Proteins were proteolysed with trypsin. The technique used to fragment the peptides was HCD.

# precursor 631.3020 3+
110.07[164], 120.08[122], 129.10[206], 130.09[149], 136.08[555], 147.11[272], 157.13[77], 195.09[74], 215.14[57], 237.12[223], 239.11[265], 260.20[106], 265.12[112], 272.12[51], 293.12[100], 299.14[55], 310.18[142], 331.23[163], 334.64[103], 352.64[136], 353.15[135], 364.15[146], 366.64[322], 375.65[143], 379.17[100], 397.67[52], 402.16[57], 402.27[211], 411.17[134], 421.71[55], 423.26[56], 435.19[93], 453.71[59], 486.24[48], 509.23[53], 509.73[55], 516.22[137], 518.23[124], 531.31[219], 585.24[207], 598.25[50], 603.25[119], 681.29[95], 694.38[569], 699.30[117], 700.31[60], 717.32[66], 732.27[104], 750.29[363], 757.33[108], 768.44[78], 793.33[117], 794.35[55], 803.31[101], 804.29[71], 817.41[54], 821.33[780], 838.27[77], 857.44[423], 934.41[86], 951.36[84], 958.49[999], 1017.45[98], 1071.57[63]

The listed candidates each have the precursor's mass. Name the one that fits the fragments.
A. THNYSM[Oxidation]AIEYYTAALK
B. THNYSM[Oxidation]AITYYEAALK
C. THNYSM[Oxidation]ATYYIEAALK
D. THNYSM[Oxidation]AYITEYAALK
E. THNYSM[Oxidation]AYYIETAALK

B, peptide THNYSM[Oxidation]AITYYEAALK. Matches (b and y ions) = 15 for A, 19 for B, 15 for C, 14 for D and 13 for E.

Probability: 0.99
Explained peaks:
mz,ion
147.11,y1+
260.20,y2+
331.23,y3+
402.27,y4+
531.31,y5+
694.38,y6+
857.44,y7+
958.49,y8+
1071.57,y9+
239.11,b2+
516.22,b4+
603.25,b5+
750.29,b6+
375.65,b6++
821.33,b7+
411.17,b7++
934.41,b8+
518.23,b9++
681.29,b11++
129.10,y1-H2O+
130.09,y1-NH3+
585.24,b5-H2O+
732.27,b6-H2O+
366.64,b6-H2O++
803.31,b7-H2O+
804.29,b7-NH3+
402.16,b7-H2O++
1017.45,b9-H2O+
509.23,b9-H2O++
793.33,a7+
215.14,internal-IT
237.12,internal-TY-CO
265.12,internal-TY
272.12,internal-EAA
364.15,internal-YEA
435.19,internal-YEAA
110.07,immonium H
136.08,immonium Y
509.73,b9-H2O++ M+1